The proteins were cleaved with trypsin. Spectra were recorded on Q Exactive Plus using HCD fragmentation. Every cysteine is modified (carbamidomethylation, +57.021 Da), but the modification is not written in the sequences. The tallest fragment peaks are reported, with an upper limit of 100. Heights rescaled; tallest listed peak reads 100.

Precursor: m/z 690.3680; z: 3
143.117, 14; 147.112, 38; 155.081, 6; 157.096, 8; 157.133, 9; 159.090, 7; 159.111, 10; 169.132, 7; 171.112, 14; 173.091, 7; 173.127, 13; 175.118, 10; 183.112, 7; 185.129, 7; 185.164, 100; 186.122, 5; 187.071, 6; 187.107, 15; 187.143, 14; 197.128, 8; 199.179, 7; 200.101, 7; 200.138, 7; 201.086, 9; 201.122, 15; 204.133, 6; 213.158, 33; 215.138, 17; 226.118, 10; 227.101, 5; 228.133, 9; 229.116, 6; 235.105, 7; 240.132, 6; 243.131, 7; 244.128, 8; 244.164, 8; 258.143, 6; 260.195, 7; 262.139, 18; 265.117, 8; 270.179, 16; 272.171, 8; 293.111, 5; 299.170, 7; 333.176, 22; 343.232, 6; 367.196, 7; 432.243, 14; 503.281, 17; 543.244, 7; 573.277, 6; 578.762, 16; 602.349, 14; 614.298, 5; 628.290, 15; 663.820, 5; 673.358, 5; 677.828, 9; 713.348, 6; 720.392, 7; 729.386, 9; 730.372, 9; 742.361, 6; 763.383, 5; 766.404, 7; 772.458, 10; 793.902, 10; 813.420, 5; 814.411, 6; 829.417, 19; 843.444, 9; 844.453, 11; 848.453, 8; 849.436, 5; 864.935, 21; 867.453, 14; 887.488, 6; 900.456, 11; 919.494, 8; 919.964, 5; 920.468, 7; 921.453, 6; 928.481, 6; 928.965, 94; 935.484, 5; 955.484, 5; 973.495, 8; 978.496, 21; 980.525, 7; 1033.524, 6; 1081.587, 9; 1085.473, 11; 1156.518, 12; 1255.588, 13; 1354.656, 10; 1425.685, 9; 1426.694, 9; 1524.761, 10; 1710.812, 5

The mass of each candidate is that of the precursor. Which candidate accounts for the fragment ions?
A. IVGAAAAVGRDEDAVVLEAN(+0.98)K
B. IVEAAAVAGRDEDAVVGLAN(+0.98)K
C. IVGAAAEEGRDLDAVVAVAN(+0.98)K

Chosen: C (IVGAAAEEGRDLDAVVAVAN(+0.98)K).

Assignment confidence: 99%
Fragment matches: 143.117 is internal-AV-CO; 147.112 is y1; 157.096 is internal-VG; 171.112 is internal-AV; 173.091 is internal-AE-CO; 185.164 is a2; 187.071 is internal-EG; 200.101 is internal-GAA; 201.086 is internal-AE; 201.122 is internal-DL-CO; 213.158 is b2; 228.133 is internal-VGA; 229.116 is internal-DL; 244.128 is y2-H2O; 262.139 is y2; 270.179 is b3; 299.170 is internal-VGAA; 333.176 is y3; 432.243 is y4; 503.281 is y5; 602.349 is y6; 729.386 is y14^2; 772.458 is y8; 793.902 is y15^2; 829.417 is y16^2; 864.935 is y17^2; 887.488 is y9; 900.456 is y18^2; 919.964 is y19-H2O^2; 920.468 is y19-H2O^2 iso1; 928.965 is y19^2; 978.496 is y20^2